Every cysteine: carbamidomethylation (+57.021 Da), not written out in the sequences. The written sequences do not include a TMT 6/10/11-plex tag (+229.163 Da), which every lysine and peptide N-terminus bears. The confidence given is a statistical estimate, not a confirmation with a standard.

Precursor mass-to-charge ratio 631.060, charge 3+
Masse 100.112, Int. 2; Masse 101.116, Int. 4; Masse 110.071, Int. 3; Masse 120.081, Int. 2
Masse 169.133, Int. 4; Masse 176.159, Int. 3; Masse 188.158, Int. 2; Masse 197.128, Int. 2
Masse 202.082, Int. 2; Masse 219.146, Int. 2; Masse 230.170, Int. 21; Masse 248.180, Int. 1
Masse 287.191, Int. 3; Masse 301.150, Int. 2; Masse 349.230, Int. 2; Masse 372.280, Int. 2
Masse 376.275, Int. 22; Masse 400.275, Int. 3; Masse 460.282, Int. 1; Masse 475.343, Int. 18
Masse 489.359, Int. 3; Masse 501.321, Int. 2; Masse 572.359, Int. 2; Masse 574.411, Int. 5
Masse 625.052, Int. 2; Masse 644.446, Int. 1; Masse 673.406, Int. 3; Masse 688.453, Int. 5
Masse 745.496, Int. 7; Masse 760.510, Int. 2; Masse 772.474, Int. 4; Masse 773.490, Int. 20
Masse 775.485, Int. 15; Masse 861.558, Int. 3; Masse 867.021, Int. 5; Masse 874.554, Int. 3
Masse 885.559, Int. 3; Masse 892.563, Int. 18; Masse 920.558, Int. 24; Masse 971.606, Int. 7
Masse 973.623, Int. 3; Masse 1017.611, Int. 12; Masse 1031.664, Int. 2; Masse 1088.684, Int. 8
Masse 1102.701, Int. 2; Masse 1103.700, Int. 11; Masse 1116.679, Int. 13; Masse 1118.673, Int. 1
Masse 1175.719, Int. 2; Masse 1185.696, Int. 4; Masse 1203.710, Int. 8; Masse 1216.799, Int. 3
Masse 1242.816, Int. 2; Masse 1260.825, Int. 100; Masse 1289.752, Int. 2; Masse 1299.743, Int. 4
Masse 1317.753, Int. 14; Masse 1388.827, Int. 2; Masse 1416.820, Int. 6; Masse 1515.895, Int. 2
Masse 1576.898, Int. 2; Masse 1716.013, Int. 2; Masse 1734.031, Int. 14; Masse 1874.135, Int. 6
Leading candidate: KGEFPVSNVVK
Confidence: 98%
Other contenders: none
Modifications: only the fixed ones
Chemical formula: C79[13C]12H150N17[15N]3O22
Protein match: SCP domain-containing protein (NEMVEDRAFT_v1g92319, A7RT34)
Organism: Nematostella vectensis
Order taken from the database: K1-G2
What each peak is: {"120.081": "immonium F", "169.133": "PV-28 internal", "197.128": "PV internal", "202.082": "SN internal", "230.170": "whole tag", "301.150": "VSN internal", "376.275": "y1", "475.343": "y2", "574.411": "y3", "625.052": "parent-18^3", "644.446": "b2", "688.453": "y4", "745.496": "a3", "773.490": "b3", "775.485": "y5", "874.554": "y6", "892.563": "a4", "920.558": "b4", "971.606": "y7", "1017.611": "b5", "1088.684": "a6", "1116.679": "b6", "1118.673": "y8", "1175.719": "a7", "1185.696": "b7-18", "1203.710": "b7", "1289.752": "a8", "1299.743": "b8-18", "1317.753": "b8", "1388.827": "a9", "1416.820": "b9", "1515.895": "b10"}

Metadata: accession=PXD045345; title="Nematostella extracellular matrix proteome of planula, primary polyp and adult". The sample was sourced from Nematostella vectensis. Conditions of this sample: material: decellularized mesoglea (extracellular matrix). The sample was digested using trypsin. Source instrument: Q Exactive.